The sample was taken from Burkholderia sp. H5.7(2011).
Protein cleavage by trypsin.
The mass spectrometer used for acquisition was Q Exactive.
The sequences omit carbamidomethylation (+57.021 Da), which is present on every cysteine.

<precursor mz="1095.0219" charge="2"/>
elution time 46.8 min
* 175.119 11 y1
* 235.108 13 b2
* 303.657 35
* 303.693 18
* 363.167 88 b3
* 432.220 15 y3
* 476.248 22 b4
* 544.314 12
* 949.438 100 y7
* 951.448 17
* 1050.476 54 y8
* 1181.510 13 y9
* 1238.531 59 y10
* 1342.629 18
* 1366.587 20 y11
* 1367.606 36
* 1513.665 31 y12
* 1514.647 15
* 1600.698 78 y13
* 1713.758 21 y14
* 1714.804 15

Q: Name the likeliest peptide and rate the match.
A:
- YAQLLSFQGMTPEQYQER - 0.99

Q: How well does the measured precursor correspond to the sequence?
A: Calc. m/z 1095.0202, error +1.5 ppm.

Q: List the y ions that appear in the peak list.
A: y1, y3, y7, y8, y9, y10, y11, y12, y13 and y14.

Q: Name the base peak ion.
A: m/z 949.438, ion y7, the last 7 residues (PEQYQER), charge 1+.

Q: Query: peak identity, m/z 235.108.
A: For m/z 235.108, the assignment is b2: the first 2 residues (YA), charge 1+.